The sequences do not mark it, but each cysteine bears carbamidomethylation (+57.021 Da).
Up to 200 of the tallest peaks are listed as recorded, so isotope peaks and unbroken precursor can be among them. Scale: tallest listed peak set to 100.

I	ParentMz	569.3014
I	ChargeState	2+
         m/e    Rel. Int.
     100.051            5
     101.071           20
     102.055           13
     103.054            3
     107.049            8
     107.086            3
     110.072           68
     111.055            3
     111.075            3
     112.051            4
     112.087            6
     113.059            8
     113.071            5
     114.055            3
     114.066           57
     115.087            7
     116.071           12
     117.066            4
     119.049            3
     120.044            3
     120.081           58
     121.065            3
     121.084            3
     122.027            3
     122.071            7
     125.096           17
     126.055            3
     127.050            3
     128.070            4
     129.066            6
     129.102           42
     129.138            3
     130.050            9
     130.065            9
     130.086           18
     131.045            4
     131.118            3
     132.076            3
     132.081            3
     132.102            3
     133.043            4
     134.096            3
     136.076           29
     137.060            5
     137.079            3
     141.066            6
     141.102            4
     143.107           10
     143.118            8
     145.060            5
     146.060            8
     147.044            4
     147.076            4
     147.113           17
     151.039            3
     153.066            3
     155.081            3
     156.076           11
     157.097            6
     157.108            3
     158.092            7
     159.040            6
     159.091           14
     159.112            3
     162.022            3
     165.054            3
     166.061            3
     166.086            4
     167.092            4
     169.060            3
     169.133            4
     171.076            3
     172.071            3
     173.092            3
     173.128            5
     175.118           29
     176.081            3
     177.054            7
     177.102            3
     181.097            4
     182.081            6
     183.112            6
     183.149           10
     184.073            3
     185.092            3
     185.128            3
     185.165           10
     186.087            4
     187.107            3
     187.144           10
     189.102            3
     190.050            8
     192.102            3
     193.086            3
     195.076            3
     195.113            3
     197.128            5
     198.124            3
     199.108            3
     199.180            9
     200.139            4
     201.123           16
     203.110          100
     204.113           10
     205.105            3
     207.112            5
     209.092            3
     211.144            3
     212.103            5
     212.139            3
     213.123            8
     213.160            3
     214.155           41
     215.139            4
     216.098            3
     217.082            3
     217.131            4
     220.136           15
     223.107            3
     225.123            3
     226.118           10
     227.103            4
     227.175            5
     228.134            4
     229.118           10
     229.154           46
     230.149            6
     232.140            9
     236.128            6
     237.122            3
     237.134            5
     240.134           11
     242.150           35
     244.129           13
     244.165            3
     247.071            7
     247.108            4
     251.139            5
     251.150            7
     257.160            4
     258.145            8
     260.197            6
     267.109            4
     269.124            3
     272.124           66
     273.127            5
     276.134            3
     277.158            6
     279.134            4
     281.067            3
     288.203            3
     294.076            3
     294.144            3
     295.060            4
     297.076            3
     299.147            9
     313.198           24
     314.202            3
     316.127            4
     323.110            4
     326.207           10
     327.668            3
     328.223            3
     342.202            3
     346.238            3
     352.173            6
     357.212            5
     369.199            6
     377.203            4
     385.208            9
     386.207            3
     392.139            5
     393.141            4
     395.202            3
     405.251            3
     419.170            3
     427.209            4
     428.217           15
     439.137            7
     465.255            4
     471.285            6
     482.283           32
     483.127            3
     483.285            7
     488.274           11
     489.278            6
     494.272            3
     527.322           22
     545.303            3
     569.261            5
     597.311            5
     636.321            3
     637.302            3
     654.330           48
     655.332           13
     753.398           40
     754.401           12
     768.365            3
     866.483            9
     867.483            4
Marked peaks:
175.118: y1 +R
232.140: y2 +G
369.199: y3 +H
482.283: y4 +L
597.311: y5 +D
654.330: y6 +G
327.668: y6^2
753.398: y7 +V
377.203: y7^2
866.483: y8 +L
159.040: b1 +(carb)-D
272.124: b2 +L
385.208: b3 +L
157.108: y1-H2O
158.092: y1-NH3
352.173: y3-NH3
465.255: y4-NH3
636.321: y6-H2O
637.302: y6-NH3
131.045: a1
244.129: a2
357.212: a3
110.072: imm H
112.087: imm R-NH3
111.075: imm H M+1
273.127: b2 M+1
483.285: y4 M+1
655.332: y6 M+1
754.401: y7 M+1
867.483: y8 M+1
ID: (carb)-DLLVGDLHGR - 70%

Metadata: In terms of species, the sample is from Rattus norvegicus. Protein cleavage by trypsin.